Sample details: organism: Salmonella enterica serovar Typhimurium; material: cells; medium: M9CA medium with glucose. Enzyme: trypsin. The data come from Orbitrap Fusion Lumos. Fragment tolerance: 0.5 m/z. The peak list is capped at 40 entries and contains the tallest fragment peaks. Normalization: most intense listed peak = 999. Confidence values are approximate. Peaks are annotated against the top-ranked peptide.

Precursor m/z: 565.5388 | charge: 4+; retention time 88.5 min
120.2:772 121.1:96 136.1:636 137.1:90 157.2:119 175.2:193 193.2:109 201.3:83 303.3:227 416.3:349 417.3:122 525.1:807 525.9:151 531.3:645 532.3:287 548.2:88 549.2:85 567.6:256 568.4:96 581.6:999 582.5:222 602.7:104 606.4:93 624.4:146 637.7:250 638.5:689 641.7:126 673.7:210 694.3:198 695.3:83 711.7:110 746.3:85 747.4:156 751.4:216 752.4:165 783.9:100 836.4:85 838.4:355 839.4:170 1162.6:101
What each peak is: 175.2: y1; 303.3: y2; 416.3: y3; 531.3: y4; 694.3: y5; 751.4: y6; 838.4: y7; 606.4: y10^2+; 836.4: b7; 525.1: b9^2+; 581.6: b10^2+; 637.7: b11^2+; 711.7: b12^2+; 783.9: b14^2+; 157.2: y1-18; 120.2: imm(F); 136.1: imm(Y); 417.3: y3 13C; 532.3: y4 13C; 695.3: y5 13C; 839.4: y7 13C
Candidate: LGMLHHFPDLLFSGYDIQR [99%]
PTMs: none
Elemental formula: C105H155N27O27S
Monoisotopic mass: 2258.1306 Da
Share of listed intensity explained: 69%
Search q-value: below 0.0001
Observed mass: 2258.126 Da
Order not shown by the fragments: L1-F7, P8-D9